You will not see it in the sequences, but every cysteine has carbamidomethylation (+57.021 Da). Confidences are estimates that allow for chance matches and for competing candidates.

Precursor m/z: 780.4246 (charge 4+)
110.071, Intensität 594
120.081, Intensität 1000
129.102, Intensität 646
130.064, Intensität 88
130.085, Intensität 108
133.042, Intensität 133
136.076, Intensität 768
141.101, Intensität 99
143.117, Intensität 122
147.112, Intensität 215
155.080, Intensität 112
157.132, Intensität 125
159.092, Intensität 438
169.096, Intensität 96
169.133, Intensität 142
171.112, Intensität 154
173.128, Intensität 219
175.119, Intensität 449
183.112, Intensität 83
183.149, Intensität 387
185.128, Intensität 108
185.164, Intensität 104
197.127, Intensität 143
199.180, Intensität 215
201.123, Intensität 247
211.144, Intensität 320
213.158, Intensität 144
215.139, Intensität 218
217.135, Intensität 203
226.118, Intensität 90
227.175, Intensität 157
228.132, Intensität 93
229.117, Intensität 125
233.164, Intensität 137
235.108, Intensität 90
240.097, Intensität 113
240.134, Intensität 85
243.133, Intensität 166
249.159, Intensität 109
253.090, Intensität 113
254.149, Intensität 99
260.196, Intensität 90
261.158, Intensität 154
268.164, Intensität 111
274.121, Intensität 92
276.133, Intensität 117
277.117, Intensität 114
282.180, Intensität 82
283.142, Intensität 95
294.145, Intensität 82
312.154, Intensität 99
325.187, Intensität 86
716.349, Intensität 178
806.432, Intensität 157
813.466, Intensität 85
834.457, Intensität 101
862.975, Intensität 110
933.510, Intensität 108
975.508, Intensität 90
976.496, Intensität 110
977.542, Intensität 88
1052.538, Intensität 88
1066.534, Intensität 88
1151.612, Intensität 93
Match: QQEVRPLMAVEIIEQLHRQFAILSGGR
Reliability: 60%
Ion assignments: 175.119: y1, 806.432: y14²⁺, 862.975: y15²⁺, 240.097: b2-NH3, 834.457: b7-NH3, 110.071: immonium H, 120.081: immonium F

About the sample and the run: Sample details: run type: standard. Precursors were fragmented using HCD. These are synthetic peptides, not a digest.